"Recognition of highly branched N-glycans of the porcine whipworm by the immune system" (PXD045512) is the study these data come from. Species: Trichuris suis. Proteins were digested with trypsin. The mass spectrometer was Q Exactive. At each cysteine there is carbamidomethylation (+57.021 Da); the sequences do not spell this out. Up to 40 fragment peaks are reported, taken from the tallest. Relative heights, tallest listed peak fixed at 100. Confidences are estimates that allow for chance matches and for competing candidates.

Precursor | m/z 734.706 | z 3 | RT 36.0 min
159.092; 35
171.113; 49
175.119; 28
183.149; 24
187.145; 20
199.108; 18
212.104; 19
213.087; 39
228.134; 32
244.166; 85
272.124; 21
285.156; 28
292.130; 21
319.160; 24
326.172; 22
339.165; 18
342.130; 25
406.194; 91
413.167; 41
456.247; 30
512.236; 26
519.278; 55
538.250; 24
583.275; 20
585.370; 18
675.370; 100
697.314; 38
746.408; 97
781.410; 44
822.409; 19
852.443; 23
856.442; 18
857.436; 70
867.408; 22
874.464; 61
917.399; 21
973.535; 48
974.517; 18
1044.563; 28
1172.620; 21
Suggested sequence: GINPDEAVAYGAAVQAGVISGDK, confident, 99%
Modified residues: none | Theoretical neutral mass: 2201.0964 Da | Matched intensity: 67% | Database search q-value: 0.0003
Peak labels:
mz,ion
171.113,b2
212.104,internal-NP
213.087,internal-PD
228.134,internal-IN
285.156,b3
292.130,internal-AYG
319.160,y3
342.130,internal-PDE
406.194,y4
413.167,internal-PDEA
512.236,internal-PDEAV
519.278,y5
583.275,internal-PDEAVA
675.370,y7
697.314,b7
746.408,y8
856.442,y9-H2O
857.436,y9-NH3
867.408,b9
874.464,y9
973.535,y10
1044.563,y11
1172.620,y13